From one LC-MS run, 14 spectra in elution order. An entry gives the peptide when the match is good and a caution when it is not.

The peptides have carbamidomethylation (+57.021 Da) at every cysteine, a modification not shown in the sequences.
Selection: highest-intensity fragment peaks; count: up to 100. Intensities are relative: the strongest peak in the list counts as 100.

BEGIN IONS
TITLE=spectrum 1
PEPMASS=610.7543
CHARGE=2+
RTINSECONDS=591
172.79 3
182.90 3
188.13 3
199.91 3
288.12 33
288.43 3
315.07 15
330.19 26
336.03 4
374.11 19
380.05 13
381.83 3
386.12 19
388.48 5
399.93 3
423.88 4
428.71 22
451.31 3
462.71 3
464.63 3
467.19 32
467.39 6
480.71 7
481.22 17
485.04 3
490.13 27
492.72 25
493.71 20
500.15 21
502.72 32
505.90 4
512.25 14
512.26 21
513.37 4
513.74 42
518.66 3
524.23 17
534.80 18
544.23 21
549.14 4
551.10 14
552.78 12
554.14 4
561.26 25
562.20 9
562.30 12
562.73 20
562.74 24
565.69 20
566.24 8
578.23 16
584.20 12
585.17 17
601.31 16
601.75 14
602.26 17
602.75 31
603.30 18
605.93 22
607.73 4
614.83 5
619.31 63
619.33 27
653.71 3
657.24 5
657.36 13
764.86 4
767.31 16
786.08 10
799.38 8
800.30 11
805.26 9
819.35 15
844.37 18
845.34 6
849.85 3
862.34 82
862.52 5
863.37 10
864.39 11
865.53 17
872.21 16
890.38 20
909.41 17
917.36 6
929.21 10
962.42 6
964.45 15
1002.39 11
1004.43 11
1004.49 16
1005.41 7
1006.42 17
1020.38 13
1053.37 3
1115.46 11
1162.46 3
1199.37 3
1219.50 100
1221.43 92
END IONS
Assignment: SEAAY[Phospho]GTNTAR, 0.99
Molecular formula: C46H74N15O22P
Calculated monoisotopic mass: 1219.4870 Da
Source protein: BAH and coiled-coil domain-containing protein 1 (BAHCC1, Q9P281)
Protein's organism: Homo sapiens
Residues the ladder does not order: S1-E2, T7-R11
Assigned peaks: 562.30 y5 | 619.31 y6 | 862.34 y7 | 467.19 y8++ | 1004.43 y9 | 502.72 y9++ | 288.12 b3 | 601.31 y6-H2O | 493.71 y9-H2O++ | 1115.46 y10-H2O | 601.75 precursor-H2O++

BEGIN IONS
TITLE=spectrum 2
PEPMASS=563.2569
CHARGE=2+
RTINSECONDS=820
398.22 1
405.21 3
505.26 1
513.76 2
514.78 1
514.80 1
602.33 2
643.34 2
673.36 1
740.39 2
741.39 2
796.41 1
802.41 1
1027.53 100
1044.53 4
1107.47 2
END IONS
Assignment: S[Phospho]REAAGELGR, 0.90
Molecular formula: C41H73N16O19P
Calculated monoisotopic mass: 1124.4976 Da
Source protein: Scavenger receptor class F member 2 (SCARF2, Q96GP6)
Protein's organism: Homo sapiens
Residues the ladder does not order: S1-R2, A5-R10
Assigned peaks: 602.33 y6 | 673.36 y7 | 802.41 y8 | 796.41 b8-H3PO4

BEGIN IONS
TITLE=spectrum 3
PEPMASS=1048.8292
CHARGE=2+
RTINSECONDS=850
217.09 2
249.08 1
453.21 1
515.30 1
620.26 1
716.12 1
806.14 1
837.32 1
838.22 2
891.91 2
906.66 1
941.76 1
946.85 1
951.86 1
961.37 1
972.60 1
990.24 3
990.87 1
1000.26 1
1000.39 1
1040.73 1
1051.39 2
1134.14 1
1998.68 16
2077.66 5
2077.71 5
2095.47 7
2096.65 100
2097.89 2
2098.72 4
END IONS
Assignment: HSLDS[Phospho]DEEEDDDDGGSS[Phospho]K, 0.25; or HSLDS[Phospho]DEEEDDDDGGS[Phospho]SK, 0.20; or HSLDSDEEEDDDDGGS[Phospho]S[Phospho]K, 0.10
Assigned peaks (best match): 453.21 b4 | 2096.65 precursor

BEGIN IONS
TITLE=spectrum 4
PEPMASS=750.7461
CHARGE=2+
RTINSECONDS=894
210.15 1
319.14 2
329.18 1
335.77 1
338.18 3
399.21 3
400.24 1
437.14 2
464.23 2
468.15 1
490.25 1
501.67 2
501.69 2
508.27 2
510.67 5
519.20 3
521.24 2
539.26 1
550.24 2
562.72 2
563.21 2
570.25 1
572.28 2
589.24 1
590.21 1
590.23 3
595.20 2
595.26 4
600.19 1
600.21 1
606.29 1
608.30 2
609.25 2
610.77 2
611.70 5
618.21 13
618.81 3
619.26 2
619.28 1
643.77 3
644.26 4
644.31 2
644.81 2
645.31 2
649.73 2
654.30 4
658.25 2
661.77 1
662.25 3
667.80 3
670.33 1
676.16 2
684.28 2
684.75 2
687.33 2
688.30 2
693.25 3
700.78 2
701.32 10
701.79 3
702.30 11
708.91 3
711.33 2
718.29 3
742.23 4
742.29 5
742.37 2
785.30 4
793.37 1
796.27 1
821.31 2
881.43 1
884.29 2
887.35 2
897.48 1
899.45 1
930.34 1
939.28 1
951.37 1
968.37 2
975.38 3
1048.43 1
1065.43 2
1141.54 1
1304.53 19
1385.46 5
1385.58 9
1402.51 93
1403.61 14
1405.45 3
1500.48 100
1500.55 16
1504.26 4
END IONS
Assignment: DYSDHPS[Phospho]GGS[Phospho]YR, 0.90
Molecular formula: C56H79N17O28P2
Calculated monoisotopic mass: 1499.4756 Da
Residues the ladder does not order: S3-D4, P6-G8, G9-S10, Y11-R12
Assigned peaks: 338.18 y2 | 510.67 y8++ | 611.70 y10++ | 1385.46 y11 | 618.21 b5 | 939.28 b8 | 464.23 y4-H3PO4 | 521.24 y5-H3PO4 | 785.30 y7-H3PO4 | 562.72 y10-H3PO4++ | 600.21 b5-H2O | 742.23 precursor-NH3++ | 1500.48 precursor

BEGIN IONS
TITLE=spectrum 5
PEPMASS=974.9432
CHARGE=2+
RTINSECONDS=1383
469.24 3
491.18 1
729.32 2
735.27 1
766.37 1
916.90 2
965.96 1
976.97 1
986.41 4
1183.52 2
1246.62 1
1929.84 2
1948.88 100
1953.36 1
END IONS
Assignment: APAQTPAEPT[Phospho]PGYEVGQR, 0.35; or APAQTPAEPTPGY[Phospho]EVGQR, 0.25
Assigned peaks (best match): 1183.52 y10 | 469.24 b5 | 766.37 b8 | 965.96 precursor-H2O++ | 1948.88 precursor

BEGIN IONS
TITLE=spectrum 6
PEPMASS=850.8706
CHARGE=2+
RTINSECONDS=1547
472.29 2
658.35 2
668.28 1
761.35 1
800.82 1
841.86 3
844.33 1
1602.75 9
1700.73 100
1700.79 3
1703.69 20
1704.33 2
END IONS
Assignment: RGSLEMSS[Phospho]DGEPLSR, 0.50; or RGSLEMS[Phospho]SDGEPLSR, 0.05
Assigned peaks (best match): 472.29 y4 | 658.35 y6 | 761.35 b7 | 841.86 precursor-H2O++ | 1700.73 precursor

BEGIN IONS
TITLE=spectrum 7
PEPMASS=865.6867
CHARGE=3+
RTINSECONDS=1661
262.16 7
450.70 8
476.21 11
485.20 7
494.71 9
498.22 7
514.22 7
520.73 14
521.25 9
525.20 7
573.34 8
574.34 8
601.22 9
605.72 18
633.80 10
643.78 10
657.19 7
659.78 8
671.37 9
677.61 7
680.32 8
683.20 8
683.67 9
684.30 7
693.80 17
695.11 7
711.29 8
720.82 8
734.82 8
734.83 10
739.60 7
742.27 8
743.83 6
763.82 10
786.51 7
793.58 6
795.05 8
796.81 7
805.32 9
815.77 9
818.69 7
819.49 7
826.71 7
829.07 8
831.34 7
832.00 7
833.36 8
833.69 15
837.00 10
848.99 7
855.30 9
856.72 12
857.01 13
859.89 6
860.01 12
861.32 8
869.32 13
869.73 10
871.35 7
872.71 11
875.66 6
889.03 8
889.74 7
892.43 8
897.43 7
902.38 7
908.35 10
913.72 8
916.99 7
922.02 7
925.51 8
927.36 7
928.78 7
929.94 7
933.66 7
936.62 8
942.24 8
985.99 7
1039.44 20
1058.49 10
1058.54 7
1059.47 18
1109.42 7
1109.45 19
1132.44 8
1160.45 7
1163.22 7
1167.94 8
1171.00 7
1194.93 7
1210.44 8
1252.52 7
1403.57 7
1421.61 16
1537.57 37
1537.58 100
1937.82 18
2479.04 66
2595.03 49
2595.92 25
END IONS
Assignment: HTGMASIDSSAPETTSDS[Phospho]S[Phospho]PTLSR, 0.25; or HTGMASIDSSAPETTS[Phospho]DSS[Phospho]PTLSR, 0.15
Assigned peaks (best match): 1210.44 y10 | 605.72 y10++ | 1537.58 y13 | 450.70 b9++ | 743.83 b15++ | 680.32 b7-H2O | 485.20 b10-H2O++ | 520.73 b11-H2O++ | 684.30 b14-H2O++ | 734.82 b15-H2O++ | 860.01 precursor-NH3+++ | 2595.03 precursor

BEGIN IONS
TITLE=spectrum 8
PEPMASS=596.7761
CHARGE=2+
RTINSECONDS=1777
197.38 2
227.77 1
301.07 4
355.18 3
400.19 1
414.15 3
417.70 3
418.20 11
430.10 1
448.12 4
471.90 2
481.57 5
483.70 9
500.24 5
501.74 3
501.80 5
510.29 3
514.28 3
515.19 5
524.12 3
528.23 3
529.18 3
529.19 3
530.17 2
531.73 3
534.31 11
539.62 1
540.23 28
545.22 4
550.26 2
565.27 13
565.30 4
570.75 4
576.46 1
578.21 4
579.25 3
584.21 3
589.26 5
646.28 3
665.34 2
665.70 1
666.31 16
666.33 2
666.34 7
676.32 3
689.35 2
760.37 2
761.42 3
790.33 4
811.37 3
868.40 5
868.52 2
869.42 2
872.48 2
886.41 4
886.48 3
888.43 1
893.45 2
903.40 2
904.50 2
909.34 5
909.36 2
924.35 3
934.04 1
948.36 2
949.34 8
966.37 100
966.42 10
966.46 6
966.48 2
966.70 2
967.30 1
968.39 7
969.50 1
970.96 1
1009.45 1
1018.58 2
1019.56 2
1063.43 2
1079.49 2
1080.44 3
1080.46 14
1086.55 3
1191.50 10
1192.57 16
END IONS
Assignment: LIGY[Phospho]TFQDR, 0.98
Molecular formula: C51H78N13O18P
Calculated monoisotopic mass: 1191.5325 Da
Source protein: Ribonuclease 3 (DROSHA, Q9NRR4)
Protein's organism: Homo sapiens
Residues the ladder does not order: D8-R9
Assigned peaks: 418.20 y3 | 565.27 y4 | 666.31 y5 | 909.34 y6 | 966.37 y7 | 483.70 y7++ | 540.23 y8++ | 903.40 b7 | 400.19 y3-H2O | 948.36 y7-H2O | 949.34 y7-NH3

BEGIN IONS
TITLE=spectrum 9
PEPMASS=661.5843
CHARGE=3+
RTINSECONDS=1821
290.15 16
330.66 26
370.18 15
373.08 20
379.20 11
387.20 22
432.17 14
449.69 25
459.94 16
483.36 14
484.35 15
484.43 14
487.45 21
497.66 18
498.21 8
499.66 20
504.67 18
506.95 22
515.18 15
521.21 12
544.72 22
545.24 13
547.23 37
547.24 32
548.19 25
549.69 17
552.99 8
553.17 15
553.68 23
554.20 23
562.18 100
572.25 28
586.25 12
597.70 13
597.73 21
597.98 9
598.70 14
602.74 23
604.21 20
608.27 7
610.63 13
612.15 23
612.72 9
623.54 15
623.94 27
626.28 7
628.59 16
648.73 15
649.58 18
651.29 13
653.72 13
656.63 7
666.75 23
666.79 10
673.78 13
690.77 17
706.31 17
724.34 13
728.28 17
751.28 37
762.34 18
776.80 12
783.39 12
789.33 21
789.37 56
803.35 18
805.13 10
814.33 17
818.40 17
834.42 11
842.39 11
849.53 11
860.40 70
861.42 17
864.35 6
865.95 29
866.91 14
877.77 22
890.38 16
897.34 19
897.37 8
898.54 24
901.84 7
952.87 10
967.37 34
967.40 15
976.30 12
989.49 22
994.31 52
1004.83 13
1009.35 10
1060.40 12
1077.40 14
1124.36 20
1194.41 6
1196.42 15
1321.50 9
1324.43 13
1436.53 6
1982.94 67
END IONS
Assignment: DCRDGFY[Phospho]EAELCPDR, 0.99
Molecular formula: C78H116N23O32PS2
Calculated monoisotopic mass: 1981.7336 Da
Source protein: Transcription factor p65 (RELA, Q04206)
Protein's organism: Homo sapiens
Residues the ladder does not order: D1-R3, D4-G5, P13-R15
Assigned peaks: 387.20 y3 | 547.23 y4 | 330.66 y5++ | 789.37 y6 | 860.40 y7 | 432.17 b3 | 604.21 b5 | 751.28 b6 | 994.31 b7 | 497.66 b7++ | 562.18 b8++ | 1194.41 b9 | 597.70 b9++ | 1436.53 b11 | 370.18 y3-NH3 | 842.39 y7-H2O | 976.30 b7-H2O | 553.17 b8-H2O++ | 653.72 b10-NH3++

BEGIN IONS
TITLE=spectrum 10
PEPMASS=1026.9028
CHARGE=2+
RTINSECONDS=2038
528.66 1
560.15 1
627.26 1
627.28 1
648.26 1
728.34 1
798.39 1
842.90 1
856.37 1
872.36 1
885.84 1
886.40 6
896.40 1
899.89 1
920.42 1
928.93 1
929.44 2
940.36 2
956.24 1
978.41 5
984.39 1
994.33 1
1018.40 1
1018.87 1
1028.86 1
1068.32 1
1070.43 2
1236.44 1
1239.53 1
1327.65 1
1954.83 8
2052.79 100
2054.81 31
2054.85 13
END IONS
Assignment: S[Phospho]SSMSS[Phospho]IDLVSASDDVHR, 0.45; or SS[Phospho]SMSS[Phospho]IDLVSASDDVHR, 0.20; or S[Phospho]SSMS[Phospho]SIDLVSASDDVHR, 0.05; or SSS[Phospho]MSS[Phospho]IDLVSASDDVHR, 0.05
Assigned peaks (best match): 728.34 y6 | 886.40 y8 | 856.37 y15++ | 899.89 y16++ | 560.15 b5 | 1068.32 b9 | 1236.44 b11-H2O | 1018.40 precursor-NH3++ | 2052.79 precursor

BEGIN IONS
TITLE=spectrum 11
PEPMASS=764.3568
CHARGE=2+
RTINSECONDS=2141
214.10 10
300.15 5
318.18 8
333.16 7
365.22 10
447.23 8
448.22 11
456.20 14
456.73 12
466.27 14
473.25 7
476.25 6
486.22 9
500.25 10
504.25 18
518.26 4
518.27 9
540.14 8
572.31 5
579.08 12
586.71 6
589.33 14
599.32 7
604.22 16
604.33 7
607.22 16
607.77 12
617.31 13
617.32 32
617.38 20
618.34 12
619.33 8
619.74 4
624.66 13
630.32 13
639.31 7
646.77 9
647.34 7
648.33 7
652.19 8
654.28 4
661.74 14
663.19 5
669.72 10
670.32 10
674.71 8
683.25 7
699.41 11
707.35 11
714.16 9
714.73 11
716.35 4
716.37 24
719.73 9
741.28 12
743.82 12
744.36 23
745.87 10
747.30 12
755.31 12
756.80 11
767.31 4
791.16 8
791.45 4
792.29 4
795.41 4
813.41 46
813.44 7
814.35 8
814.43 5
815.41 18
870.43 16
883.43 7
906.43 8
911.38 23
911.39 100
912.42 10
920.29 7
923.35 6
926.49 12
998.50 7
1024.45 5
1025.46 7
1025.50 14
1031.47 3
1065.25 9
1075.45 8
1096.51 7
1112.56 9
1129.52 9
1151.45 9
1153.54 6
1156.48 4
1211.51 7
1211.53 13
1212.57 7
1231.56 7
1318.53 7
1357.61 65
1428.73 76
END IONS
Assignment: AVFGELPS[Phospho]GGGTVEK, 0.80; or AVFGELPSGGGT[Phospho]VEK, 0.10
Source protein: Galactose mutarotase (GALM, Q96C23)
Protein's organism: Homo sapiens
Assigned peaks (best match): 647.34 y7 | 814.35 y8 | 911.39 y9 | 456.20 y9++ | 1024.45 y10 | 1153.54 y11 | 1357.61 y13 | 318.18 b3 | 504.25 b5 | 617.32 b6 | 572.31 y6-H2O | 630.32 y7-NH3 | 716.35 y8-H3PO4 | 813.41 y9-H3PO4 | 926.49 y10-H3PO4 | 1112.56 y12-H3PO4 | 670.32 y13-H2O++ | 599.32 b6-H2O | 447.23 int(FGEL)

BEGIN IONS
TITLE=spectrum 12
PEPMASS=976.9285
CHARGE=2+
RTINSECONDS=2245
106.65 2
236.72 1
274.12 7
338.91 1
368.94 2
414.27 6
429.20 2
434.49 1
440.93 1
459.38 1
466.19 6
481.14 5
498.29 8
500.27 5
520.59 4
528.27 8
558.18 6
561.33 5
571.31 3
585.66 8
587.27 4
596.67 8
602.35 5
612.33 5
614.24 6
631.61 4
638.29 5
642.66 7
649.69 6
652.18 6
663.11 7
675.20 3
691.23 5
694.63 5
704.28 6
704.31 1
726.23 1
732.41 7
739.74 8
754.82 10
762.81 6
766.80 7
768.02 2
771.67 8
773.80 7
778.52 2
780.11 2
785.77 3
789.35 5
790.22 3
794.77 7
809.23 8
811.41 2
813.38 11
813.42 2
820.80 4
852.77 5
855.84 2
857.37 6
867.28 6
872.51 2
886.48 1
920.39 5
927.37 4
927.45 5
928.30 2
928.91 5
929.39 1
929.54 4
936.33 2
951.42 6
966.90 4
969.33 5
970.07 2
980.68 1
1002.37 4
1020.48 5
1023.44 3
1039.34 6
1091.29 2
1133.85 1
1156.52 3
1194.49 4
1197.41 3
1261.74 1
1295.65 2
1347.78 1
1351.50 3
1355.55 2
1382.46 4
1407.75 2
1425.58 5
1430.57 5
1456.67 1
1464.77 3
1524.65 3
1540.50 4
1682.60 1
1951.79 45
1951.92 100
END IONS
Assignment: ADIEVACY[Phospho]GYEGIDAVK, 0.75; or ADIEVACYGY[Phospho]EGIDAVK, 0.10
Source protein: Eukaryotic translation initiation factor 2 subunit 1 (EIF2S1, P05198)
Protein's organism: Homo sapiens
Assigned peaks (best match): 602.35 y6 | 1194.49 y10 | 1425.58 y12 | 1524.65 y13 | 762.81 y13++ | 429.20 b4 | 528.27 b5 | 1002.37 b8 | 1351.50 b11 | 704.28 y12-H2O++ | 500.27 a5

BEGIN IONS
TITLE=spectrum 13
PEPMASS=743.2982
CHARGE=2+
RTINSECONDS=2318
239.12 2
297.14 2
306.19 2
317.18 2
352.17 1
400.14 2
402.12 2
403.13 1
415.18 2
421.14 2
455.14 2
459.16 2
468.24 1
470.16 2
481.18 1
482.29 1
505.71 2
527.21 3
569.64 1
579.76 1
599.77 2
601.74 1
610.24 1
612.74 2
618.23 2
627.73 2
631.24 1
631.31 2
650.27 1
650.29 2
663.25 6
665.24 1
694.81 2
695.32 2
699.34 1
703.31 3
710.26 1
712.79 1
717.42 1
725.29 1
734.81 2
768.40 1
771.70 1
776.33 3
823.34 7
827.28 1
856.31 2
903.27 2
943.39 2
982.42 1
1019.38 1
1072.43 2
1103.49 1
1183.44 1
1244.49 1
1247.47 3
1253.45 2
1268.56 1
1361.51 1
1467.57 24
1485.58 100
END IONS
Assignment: HTLDY[Phospho]IWY[Phospho]SK, 0.85
Molecular formula: C64H90N14O23P2
Calculated monoisotopic mass: 1484.5778 Da
Source protein: Nocturnin (NOCT, Q9UK39)
Protein's organism: Homo sapiens
Residues the ladder does not order: H1-T2, L3-D4, W7-K10
Assigned peaks: 663.25 y4 | 776.33 y5 | 1019.38 y6 | 1247.47 y8 | 239.12 b2 | 710.26 b5 | 823.34 b6 | 459.16 y3-H2O | 1485.58 precursor

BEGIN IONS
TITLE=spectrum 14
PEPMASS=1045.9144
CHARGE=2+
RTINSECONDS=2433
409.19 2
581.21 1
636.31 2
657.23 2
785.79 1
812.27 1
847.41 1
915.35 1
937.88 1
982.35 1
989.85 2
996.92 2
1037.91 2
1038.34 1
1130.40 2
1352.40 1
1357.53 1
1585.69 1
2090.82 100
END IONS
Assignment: FNFLNPNDPY[Phospho]HAY[Phospho]YR, 0.45; or FNFLNPNDPY[Phospho]HAYY[Phospho]R, 0.40
Source protein: Splicing factor 3A subunit 1 (SF3A1, Q15459)
Protein's organism: Homo sapiens
Assigned peaks (best match): 581.21 y3 | 915.35 y13++ | 409.19 b3 | 636.31 b5 | 847.41 b7 | 996.92 precursor-H3PO4++ | 2090.82 precursor

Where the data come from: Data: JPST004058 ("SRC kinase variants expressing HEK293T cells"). The biological material was derived from Homo sapiens. HEK293T cells expressing GFP-fused SRC kinase domain variants were compared with GFP-only control cells. Phosphopeptides were enriched and analysed by phosphoproteomics to study the effects of the variants. Sample details: strain: HEK293T; material: cell lysate; extract: TiO2 phosphopeptide enrichment. For digestion, trypsin was used.